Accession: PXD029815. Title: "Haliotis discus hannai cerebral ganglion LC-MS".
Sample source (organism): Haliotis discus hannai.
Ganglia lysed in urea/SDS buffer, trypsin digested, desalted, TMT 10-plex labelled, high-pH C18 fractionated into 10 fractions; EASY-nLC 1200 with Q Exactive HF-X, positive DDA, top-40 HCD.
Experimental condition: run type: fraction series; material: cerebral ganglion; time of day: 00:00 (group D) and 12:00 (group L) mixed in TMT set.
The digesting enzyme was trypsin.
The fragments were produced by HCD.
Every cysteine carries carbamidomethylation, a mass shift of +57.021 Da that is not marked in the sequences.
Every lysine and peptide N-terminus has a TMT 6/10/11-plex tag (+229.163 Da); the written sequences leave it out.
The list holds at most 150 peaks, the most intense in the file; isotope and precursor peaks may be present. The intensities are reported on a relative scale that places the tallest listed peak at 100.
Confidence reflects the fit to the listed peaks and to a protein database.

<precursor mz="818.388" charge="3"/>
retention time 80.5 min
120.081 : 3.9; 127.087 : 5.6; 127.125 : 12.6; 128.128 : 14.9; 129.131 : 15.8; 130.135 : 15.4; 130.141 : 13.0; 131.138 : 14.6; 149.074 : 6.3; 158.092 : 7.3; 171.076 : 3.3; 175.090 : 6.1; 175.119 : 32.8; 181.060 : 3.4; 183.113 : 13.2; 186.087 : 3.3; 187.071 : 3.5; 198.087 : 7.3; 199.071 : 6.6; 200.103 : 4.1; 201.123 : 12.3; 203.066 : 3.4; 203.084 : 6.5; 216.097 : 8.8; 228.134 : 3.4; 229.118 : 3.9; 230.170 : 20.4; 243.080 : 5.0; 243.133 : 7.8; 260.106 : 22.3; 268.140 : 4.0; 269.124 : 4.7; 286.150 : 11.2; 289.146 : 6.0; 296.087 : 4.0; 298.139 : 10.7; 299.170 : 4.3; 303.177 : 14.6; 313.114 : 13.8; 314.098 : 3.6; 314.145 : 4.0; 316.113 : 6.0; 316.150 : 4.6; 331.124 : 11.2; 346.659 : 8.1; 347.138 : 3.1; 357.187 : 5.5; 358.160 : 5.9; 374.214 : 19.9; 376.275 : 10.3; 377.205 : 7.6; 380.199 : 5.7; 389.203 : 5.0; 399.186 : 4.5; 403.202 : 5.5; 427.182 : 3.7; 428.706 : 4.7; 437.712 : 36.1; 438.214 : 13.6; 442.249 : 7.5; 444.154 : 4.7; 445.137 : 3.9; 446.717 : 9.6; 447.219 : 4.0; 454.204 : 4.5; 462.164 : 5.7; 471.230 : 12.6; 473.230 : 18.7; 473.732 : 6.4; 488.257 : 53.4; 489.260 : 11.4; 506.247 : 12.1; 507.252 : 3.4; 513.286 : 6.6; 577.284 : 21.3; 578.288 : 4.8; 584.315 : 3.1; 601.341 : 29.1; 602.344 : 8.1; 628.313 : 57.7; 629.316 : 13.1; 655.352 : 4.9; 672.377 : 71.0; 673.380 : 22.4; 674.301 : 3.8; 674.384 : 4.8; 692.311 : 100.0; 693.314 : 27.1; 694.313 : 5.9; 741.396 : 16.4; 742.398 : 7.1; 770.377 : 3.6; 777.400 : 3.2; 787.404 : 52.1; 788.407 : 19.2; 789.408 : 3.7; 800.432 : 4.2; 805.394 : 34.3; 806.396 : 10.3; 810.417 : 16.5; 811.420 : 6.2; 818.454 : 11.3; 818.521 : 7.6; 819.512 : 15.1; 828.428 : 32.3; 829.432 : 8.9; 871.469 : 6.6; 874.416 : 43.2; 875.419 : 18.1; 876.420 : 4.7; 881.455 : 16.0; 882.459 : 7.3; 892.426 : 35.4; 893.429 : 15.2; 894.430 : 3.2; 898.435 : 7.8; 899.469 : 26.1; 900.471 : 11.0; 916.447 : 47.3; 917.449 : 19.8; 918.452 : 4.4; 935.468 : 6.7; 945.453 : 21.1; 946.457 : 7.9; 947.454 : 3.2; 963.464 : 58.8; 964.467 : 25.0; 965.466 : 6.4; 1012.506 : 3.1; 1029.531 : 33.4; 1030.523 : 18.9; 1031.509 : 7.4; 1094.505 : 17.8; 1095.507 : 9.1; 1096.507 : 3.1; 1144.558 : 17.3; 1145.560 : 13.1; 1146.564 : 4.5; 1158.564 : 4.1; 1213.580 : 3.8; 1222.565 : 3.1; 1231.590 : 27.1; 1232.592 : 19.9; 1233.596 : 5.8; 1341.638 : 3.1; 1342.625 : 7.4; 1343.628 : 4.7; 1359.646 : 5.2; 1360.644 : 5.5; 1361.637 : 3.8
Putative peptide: M(ox)EADISAMQSDLEDAINAQR [very strong, 99%]
Modified residues: oxidation on M1
Molecular formula: C96[13C]4H166N27[15N]O39S2
Share of listed intensity explained: 84%
Bonds covered: 19 of 19
Observed mass: 2452.142 Da
Fragment assignments: 692.311 b4+, 672.377 y6+, 963.464 b7+, 628.313 b4-CH4SO+, 488.257 y4+, 787.404 y7+, 916.447 y8+, 874.416 b6-H2O+, 892.426 b6+, 805.394 b5+, 1029.531 y9+, 175.119 y1+, 828.428 b6-CH4SO+, 601.341 y5+, 693.314 b4+ isotope, 1231.590 y11+, 899.469 b7-CH4SO+, 964.467 b7+ isotope, 673.380 y6+ isotope, 260.106 internal MQ, 577.284 b3+, 945.453 b7-H2O+, 230.170 whole tag, 374.214 y3+, 1232.592 y11+ isotope, 917.449 y8+ isotope, 788.407 y7+ isotope, 875.419 b6-H2O+ isotope, 1094.505 b8+, 1144.558 y10+, 741.396 b5-CH4SO+, 129.131 reporter ion, 130.135 reporter ion, 893.429 b6+ isotope, 128.128 reporter ion, 303.177 y2+, 131.138 reporter ion, 313.114 internal QSD-H2O, 183.113 internal IS-H2O, 629.316 b4-CH4SO+ isotope, 1145.560 y10+ isotope, 130.141 reporter ion, 127.125 reporter ion, 471.230 y4-NH3+, 201.123 internal IS, 506.247 b2+, 489.260 y4+ isotope, 331.124 internal QSD, 286.150 y2-NH3+, 900.471 b7-CH4SO+ isotope, 298.139 internal DIS-H2O, 806.396 b5+ isotope, 1095.507 b8+ isotope, 829.432 b6-CH4SO+ isotope, 216.097 internal QS, 602.344 y5+ isotope, 946.457 b7-H2O+ isotope, 243.133 internal LE, 898.435 y8-H2O+, 377.205 b1+, 442.249 b2-CH4SO+, 1342.625 y12-NH3+, 158.092 y1-NH3+, 198.087 internal QS-H2O, 742.398 b5-CH4SO+ isotope, 935.468 a7+, 513.286 b3-CH4SO+, 203.084 internal AM, 965.466 b7+ 2nd isotope, 175.090 internal AM-CO, 316.113 internal EAD, 358.160 internal DLE, 694.313 b4+ 2nd isotope, 1233.596 y11+ 2nd isotope, 462.164 internal MQSD, 1360.644 y12+ isotope, 403.202 internal ISAM, 357.187 y3-NH3+, 1359.646 y12+, 655.352 y6-NH3+, 674.384 y6+ 2nd isotope, 578.288 b3+ isotope, 876.420 b6-H2O+ 2nd isotope, 1343.628 y12-NH3+ isotope, 316.150 internal DIS, 1146.564 y10+ 2nd isotope, 918.452 y8+ 2nd isotope, 299.170 internal AIN, 1158.564 b9-CH4SO+, 200.103 internal AQ, 314.145 internal NAQ, 229.118 internal DI, 674.301 b4-H2O+, 1361.637 y12+ 2nd isotope, 1213.580 y11-H2O+, 789.408 y7+ 2nd isotope, 770.377 y7-NH3+, 187.071 internal AD, 228.134 internal IN, 203.066 internal SD, 507.252 b2+ isotope, 186.087 internal NA, 947.454 b7-H2O+ 2nd isotope, 777.400 a5+, 894.430 b6+ 2nd isotope, 347.138 internal MQS, 1341.638 y12-H2O+, 1096.507 b8+ 2nd isotope, 1012.506 y9-NH3+, 584.315 y5-NH3+, 1222.565 b9+